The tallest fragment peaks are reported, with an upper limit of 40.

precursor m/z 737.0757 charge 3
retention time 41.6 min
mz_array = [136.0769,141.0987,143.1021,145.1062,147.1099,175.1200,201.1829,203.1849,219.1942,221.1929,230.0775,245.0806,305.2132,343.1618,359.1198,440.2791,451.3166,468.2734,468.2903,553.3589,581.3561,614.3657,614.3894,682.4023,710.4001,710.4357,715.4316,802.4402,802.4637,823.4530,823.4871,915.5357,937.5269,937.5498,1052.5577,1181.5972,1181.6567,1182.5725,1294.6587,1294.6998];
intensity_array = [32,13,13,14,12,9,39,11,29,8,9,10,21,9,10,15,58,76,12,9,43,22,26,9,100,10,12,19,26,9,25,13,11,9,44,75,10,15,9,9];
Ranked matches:
- (itraq8)-YLEINDEILSTYK(itraq8), 0.99
Modifications: an iTRAQ 8-plex tag on the N-terminus and an iTRAQ 8-plex tag on K13 | Monoisotopic mass: 2208.2139 Da | Error: -3.9 ppm | Explained intensity: 70% | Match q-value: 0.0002 | Protein match: Pyrophosphate--fructose 6-phosphate 1-phosphotransferase subunit alpha (PFP-ALPHA, A0A445B0R4) | Location: 171-183 | Taxon: Arachis hypogaea
Peak labels:
m/z 136.0769: immonium Y
m/z 230.0775: internal ND
m/z 305.2132: cleaved tag
m/z 343.1618: internal IND
m/z 359.1198: internal NDE
m/z 440.2791: a1+
m/z 451.3166: y1+
m/z 468.2734: b1+
m/z 553.3589: a2+
m/z 581.3561: b2+
m/z 614.3894: y2+
m/z 682.4023: a3+
m/z 710.4001: b3+
m/z 715.4316: y3+
m/z 802.4637: y4+
m/z 823.4871: b4+
m/z 915.5357: y5+
m/z 937.5269: b5+
m/z 1052.5577: b6+
m/z 1181.5972: b7+
m/z 1294.6998: b8+

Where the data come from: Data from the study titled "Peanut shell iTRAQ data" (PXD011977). Sample organism: Arachis hypogaea. Sample conditions: run type: fraction series; material: shell; extract: high-pH reversed-phase peptide fraction; itraq channels: mixed treatment conditions. The protease used was trypsin. These spectra were measured on TripleTOF 5600.